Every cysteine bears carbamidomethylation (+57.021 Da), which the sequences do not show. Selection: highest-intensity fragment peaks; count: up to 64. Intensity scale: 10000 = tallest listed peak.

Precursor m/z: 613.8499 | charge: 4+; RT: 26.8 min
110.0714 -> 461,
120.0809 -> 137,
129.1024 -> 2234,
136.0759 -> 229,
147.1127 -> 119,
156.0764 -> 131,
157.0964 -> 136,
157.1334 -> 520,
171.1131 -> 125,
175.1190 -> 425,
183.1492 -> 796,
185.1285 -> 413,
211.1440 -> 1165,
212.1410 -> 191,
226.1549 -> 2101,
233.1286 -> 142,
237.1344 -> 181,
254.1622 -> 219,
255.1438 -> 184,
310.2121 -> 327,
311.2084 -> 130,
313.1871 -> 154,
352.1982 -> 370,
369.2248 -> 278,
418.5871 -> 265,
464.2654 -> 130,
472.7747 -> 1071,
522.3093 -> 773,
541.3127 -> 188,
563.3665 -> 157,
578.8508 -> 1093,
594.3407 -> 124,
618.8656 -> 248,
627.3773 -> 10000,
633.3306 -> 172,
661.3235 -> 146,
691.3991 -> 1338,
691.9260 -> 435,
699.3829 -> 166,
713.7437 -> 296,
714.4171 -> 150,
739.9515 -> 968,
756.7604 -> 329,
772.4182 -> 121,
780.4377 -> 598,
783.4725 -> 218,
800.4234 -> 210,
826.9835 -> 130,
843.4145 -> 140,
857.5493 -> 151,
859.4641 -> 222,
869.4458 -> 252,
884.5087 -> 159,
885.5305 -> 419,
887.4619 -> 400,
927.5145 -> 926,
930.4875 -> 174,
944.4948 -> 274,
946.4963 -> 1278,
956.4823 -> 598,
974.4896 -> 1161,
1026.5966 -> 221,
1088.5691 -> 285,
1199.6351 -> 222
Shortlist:
1) LAEARASTSSPKPLVPRPGPAPPR 99%
Modifications: none; Matched intensity: 78%; Observed mass: 2451.370 Da; Order not fixed by the main ion series: A4-R5, A6-S7, P11-K12, P16-P18, G19-A21
Assignments: 157.1334 a2+; 175.1190 y1+; 183.1492 int PL-CO; 185.1285 b2+; 211.1440 int PL; 226.1549 int PK; 254.1622 y2-H2O+; 255.1438 y2-NH3+; 310.2121 int PLV; 313.1871 int SPK; 352.1982 y3-NH3+; 369.2248 y3+; 418.5871 y12+++; 464.2654 y9-NH3++; 472.7747 y9++; 522.3093 y10++; 541.3127 b5+; 563.3665 int PLVPR; 578.8508 y11++; 594.3407 y6+; 618.8656 y12-NH3++; 627.3773 y12++; 699.3829 b7+; 713.7437 y21+++; 739.9515 y14++; 756.7604 y22+++; 780.4377 y23+++; 783.4725 y15++; 800.4234 b8+; 826.9835 y16++; 859.4641 a9+; 869.4458 b9-H2O+; 887.4619 b9+; 927.5145 y9-NH3+; 946.4963 a10+; 956.4823 b10-H2O+; 974.4896 b10+; 1199.6351 b12+

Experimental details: Conditions of this sample: run type: standard. Precursor fragmentation: HCD. Sample: chemically synthesised peptides.